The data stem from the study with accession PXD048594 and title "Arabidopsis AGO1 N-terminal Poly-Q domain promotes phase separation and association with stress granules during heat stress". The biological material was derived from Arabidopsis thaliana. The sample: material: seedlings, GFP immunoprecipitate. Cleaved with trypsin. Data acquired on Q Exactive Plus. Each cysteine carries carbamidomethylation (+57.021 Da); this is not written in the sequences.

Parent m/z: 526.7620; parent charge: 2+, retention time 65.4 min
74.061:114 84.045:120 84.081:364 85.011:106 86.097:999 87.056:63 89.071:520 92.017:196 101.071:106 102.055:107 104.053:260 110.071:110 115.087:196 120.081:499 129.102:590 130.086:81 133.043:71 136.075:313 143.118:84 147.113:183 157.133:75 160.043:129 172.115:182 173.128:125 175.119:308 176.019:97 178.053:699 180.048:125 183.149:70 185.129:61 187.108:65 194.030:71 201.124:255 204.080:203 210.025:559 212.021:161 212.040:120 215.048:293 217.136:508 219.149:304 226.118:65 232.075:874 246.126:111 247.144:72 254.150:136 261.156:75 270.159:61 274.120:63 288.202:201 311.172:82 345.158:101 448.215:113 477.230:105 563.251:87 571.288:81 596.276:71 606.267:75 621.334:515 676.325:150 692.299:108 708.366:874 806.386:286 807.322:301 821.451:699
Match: ACISPYSVR - 0.98
Mods: only the fixed ones
Formula: C45H73N13O14S
Calculated mass: 1051.5121 Da
Error: -2.5 ppm
Cleavages seen: 5 of 8
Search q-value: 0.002
Residues whose order the peaks leave open: A1-C2, P5-Y6, S7-V8
Peak labels: 175.119 y(1)+, 621.334 y(5)+, 311.172 y(5)++, 708.366 y(6)+, 821.451 y(7)+, 232.075 b(2)+, 345.158 b(3)+, 692.299 b(6)+, 204.080 a(2)+, 86.097 imm L/I, 133.043 imm C(cam), 136.075 imm Y